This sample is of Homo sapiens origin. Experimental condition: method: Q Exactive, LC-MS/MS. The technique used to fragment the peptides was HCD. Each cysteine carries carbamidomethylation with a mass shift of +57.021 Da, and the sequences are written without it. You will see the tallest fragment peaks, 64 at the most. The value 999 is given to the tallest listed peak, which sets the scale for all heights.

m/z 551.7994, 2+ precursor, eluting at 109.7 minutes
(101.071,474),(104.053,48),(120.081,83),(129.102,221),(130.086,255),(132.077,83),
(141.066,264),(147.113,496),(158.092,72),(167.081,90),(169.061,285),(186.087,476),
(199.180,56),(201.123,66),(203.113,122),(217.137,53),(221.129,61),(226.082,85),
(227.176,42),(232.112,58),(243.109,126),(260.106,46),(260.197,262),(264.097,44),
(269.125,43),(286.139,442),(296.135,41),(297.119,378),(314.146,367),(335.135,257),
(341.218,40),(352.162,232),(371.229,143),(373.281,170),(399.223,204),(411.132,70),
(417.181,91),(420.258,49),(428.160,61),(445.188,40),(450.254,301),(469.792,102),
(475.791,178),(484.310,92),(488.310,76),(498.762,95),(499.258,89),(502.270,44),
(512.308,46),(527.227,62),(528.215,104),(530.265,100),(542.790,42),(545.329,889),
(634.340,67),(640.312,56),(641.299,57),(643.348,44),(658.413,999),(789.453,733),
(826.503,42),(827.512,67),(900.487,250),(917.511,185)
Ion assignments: 101.071 [imm Q], 104.053 [imm M], 129.102 [y1-H2O], 130.086 [y1-NH3], 147.113 [y1], 158.092 [a2], 169.061 [b2-NH3], 186.087 [b2], 199.180 [internal LI-CO], 227.176 [internal LI], 232.112 [internal QM-CO], 243.109 [internal NQ], 260.106 [internal QM], 260.197 [y2], 286.139 [internal LGD], 296.135 [b3-H2O], 297.119 [b3-NH3], 314.146 [b3], 373.281 [y3], 399.223 [internal LGDL], 417.181 [internal MLGD], 428.160 [b4-NH3], 445.188 [b4], 450.254 [y8-H2O++], 488.310 [y4], 542.790 [p-H2O++], 545.329 [y5], 658.413 [y6], 789.453 [y7], 900.487 [y8-NH3], 917.511 [y8]
Interpretation: ANQMLGDLIK
Certainty: confident, 99%
Modifications: none
Theoretical neutral mass: 1101.5852 Da
Protein: Pyruvate carboxylase, mitochondrial (PC, P11498)
Organism: Homo sapiens